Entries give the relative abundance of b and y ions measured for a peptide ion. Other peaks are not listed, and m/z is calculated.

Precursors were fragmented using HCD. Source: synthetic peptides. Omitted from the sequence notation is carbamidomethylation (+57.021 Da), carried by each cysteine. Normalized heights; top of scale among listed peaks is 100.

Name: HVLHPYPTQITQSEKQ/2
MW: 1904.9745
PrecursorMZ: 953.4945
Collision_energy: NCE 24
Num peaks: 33
147.076 6 y1
237.135 32 b2
275.171 33 y2
350.219 32 b3
404.214 6 y3
487.278 81 b4
491.246 17 y4
537.280 3 b9(2+)
619.305 6 y5
708.375 8 b12(2+)
710.359 3 y12(2+)
720.352 19 y6
747.394 24 b6
751.891 8 b13(2+)
778.889 10 y13(2+)
816.412 24 b14(2+)
833.436 5 y7
835.431 27 y14(2+)
880.460 74 b15(2+)
884.965 9 y15(2+)
945.494 37 b8
961.495 3 y8
1073.553 8 b9
1159.595 27 y10
1186.637 18 b10
1287.684 7 b11
1322.659 8 y11
1415.743 12 b12
1419.711 100 y12
1502.775 4 b13
1556.770 20 y13
1631.818 15 b14
1669.854 9 y14

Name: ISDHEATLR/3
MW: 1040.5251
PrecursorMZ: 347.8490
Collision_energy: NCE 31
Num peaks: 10
175.119 45 y1
201.123 2 b2
288.203 7 y2
363.698 100 y6(2+)
389.251 16 y3
421.212 17 y7(2+)
460.288 72 y4
464.728 45 y8(2+)
589.330 88 y5
726.389 13 y6

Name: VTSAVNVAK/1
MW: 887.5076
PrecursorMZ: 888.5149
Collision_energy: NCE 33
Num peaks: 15
147.113 13 y1
201.123 20 b2
218.150 37 y2
288.155 10 b3
317.218 27 y3
359.193 97 b4
431.261 100 y4
458.261 51 b5
530.330 36 y5
572.304 86 b6
601.367 11 y6
671.372 56 b7
688.399 19 y7
742.409 9 b8
789.446 8 y8

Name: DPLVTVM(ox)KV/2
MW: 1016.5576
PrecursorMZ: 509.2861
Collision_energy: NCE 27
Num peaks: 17
118.086 4 y1
213.087 27 b2
246.181 12 y2
326.171 78 b3
393.217 15 y3
403.246 2 y7(2+)
425.239 30 b4
450.747 4 b8(2+)
451.773 23 y8(2+)
492.285 15 y4
526.287 6 b5
593.333 100 y5
625.356 2 b6
692.401 66 y6
772.391 5 b7
805.485 26 y7
900.486 2 b8

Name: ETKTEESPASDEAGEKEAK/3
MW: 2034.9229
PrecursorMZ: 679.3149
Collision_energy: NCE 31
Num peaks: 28
147.113 30 y1
218.150 83 y2
231.098 13 b2
347.193 17 y3
366.698 39 y7(2+)
431.219 30 y8(2+)
451.709 13 b8(2+)
460.240 9 b4
475.287 30 y4
488.733 22 y9(2+)
532.249 35 y10(2+)
616.294 96 y12(2+)
659.810 48 y13(2+)
661.352 78 y6
718.325 13 b6
724.331 35 y14(2+)
732.389 91 y7
788.852 35 y15(2+)
805.357 43 b7
839.376 100 y16(2+)
861.431 39 y8
903.424 26 y17(2+)
909.897 43 b17(2+)
973.447 17 b9
976.458 48 y9
1063.490 78 y10
1134.527 22 y11
1231.580 17 y12

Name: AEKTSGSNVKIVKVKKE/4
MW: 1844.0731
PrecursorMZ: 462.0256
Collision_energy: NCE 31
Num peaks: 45
148.060 46 y1
201.087 75 b2
252.163 32 y4(2+)
259.134 11 b5(2+)
276.155 82 y2
316.211 11 y5(2+)
324.559 5 y8(3+)
329.182 11 b3
331.161 2 b7(2+)
357.581 9 y9(3+)
365.745 14 y6(2+)
388.183 5 b8(2+)
395.596 9 y10(3+)
404.250 54 y3
422.287 38 y7(2+)
424.606 14 y11(3+)
430.230 12 b4
443.614 25 y12(3+)
472.624 43 y13(3+)
486.334 74 y8(2+)
501.764 3 b10(2+)
503.319 46 y4
506.307 58 y14(3+)
517.262 5 b5
523.982 20 b15(3+)
535.868 31 y9(2+)
549.005 100 y15(3+)
566.681 15 b16(3+)
574.283 8 b6
592.019 23 y16(3+)
592.890 25 y10(2+)
607.841 5 b12(2+)
631.414 29 y5
636.406 14 y11(2+)
661.315 6 b7
664.917 52 y12(2+)
671.888 3 b13(2+)
708.433 42 y13(2+)
730.482 28 y6
758.956 35 y14(2+)
775.358 11 b8
785.470 3 b15(2+)
843.566 20 y7
874.427 5 b9
971.661 6 y8

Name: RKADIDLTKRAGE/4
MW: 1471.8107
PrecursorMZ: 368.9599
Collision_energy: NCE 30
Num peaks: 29
143.105 3 b2(2+)
148.060 27 y1
178.624 12 b3(2+)
205.082 12 y2
236.137 60 b4(2+)
276.119 3 y3
280.661 7 y5(2+)
285.203 27 b2
292.679 16 b5(2+)
331.185 30 y6(2+)
350.193 100 b6(2+)
356.240 21 b3
387.727 45 y7(2+)
399.907 5 b10(3+)
406.735 14 b7(2+)
432.220 55 y4
442.593 15 b12(3+)
445.241 63 y8(2+)
471.267 81 b4
501.783 22 y9(2+)
559.296 18 y10(2+)
560.315 91 y5
584.352 12 b5
594.815 4 y11(2+)
661.363 68 y6
699.378 62 b6
774.447 12 y7
812.462 4 b7
889.474 16 y8